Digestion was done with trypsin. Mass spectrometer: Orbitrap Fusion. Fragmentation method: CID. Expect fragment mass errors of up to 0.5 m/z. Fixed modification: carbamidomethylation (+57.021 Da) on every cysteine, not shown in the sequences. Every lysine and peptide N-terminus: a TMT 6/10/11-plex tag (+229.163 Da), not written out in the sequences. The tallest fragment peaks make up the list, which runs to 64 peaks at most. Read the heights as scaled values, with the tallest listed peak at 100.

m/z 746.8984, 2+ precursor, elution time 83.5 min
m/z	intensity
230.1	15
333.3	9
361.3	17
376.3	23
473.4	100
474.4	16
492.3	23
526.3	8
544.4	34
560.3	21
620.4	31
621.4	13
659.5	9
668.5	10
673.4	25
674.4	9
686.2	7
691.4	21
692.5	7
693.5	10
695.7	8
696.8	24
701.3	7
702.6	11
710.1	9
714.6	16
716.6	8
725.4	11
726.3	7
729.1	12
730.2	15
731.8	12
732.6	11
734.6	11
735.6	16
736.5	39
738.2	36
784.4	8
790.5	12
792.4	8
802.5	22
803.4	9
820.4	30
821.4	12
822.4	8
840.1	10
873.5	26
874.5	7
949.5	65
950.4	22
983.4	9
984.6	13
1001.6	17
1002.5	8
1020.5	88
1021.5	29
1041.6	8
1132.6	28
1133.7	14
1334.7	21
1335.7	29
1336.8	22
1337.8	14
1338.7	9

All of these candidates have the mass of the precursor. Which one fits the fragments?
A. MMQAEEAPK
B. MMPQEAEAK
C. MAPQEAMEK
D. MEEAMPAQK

MMQAEEAPK, listed as A.

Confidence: almost certain, 99%
What each peak is: 333.3 (a1) | 361.3 (b1) | 376.3 (y1) | 473.4 (y2) | 492.3 (b2) | 526.3 (y3-18) | 544.4 (y3) | 620.4 (b3) | 621.4 (b3 iso1) | 673.4 (y4 or b4-18) | 691.4 (b4) | 692.5 (b4 iso1) | 738.2 (precursor-18^2+) | 792.4 (a5) | 802.5 (y5) | 820.4 (b5) | 821.4 (b5 iso1) | 873.5 (y6) | 874.5 (y6 iso1) | 949.5 (b6) | 950.4 (b6 iso1) | 1001.6 (y7) | 1020.5 (b7) | 1021.5 (b7 iso1) | 1132.6 (y8) | 1133.7 (y8 iso1)